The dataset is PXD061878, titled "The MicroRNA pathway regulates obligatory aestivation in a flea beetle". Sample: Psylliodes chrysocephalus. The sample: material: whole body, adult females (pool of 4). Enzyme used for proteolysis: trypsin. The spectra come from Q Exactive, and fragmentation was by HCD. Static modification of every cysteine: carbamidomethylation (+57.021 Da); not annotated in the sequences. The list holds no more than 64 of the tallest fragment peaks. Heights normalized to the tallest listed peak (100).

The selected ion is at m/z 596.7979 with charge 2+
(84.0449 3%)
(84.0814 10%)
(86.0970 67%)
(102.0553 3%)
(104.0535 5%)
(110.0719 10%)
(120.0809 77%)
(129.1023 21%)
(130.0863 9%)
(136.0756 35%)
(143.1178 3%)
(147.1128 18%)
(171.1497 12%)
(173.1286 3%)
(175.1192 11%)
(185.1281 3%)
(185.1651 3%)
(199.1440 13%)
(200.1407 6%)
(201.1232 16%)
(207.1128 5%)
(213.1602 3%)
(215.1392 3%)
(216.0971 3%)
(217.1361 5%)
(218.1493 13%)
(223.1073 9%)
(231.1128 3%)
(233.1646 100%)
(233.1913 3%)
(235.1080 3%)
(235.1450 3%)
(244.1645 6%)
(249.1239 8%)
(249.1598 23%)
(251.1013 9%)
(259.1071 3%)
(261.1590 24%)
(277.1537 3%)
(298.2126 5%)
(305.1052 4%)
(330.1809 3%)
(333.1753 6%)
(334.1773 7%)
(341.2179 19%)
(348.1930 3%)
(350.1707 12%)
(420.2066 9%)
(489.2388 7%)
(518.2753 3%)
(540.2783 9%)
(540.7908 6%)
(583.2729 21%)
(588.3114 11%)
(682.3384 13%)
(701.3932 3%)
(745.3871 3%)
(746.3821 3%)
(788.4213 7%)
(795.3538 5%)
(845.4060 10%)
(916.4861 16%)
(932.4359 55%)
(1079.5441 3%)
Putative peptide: FISYVYSDAK
ID confidence: 99%
Modified residues: none
Chemical formula: C57H81N11O17
Error: +0.0 ppm
Matched intensity: 69%
Cleavages seen: 8 of 9
From protein: Long-chain-fatty-acid--CoA ligase (PSYICH_LOCUS9766, A0A9P0D4G9)
Position in protein: 48-57
Measured neutral mass: 1191.581 Da
Fragment assignments: 147.11 = y1, 218.15 = y2, 333.18 = y3, 420.21 = y4, 583.27 = y5, 682.34 = y6, 845.41 = y7, 932.44 = y8, 261.16 = b2, 348.19 = b3, 129.10 = y1-H2O, 130.09 = y1-NH3, 200.14 = y2-H2O, 201.12 = y2-NH3, 330.18 = b3-H2O, 233.16 = a2, 223.11 = int(SY-CO), 251.10 = int(SY), 350.17 = int(SYV), 84.08 = imm K-NH3, 86.10 = imm L/I, 120.08 = imm F, 136.08 = imm Y
Probable second peptide in the scan: LYGLLDHAYK (2+, m/z 596.82): 277.15 = b2, 334.18 = b3, 518.28 = y4, 746.38 = y6, 916.49 = y8, 1079.54 = y9